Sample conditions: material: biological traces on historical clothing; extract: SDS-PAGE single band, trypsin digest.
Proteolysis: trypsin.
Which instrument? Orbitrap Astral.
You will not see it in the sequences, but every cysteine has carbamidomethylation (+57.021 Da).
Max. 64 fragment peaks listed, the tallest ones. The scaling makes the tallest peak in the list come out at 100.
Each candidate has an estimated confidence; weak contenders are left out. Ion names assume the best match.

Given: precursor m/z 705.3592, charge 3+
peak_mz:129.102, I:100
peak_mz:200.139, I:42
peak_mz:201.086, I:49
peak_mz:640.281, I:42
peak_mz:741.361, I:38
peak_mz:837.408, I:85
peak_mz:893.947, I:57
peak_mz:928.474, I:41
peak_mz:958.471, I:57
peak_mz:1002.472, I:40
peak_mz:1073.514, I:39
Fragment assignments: [(741.361, "y6"), (1002.472, "y8"), (1073.514, "y9"), (200.139, "b2"), (928.474, "b9")]
Candidate: AKLAESEQALANFTEQHAR
ID confidence: probable, 90%
PTMs: none | Error: +0.3 ppm | Bond coverage: 5 of 18 | Neutral mass: 2113.056 Da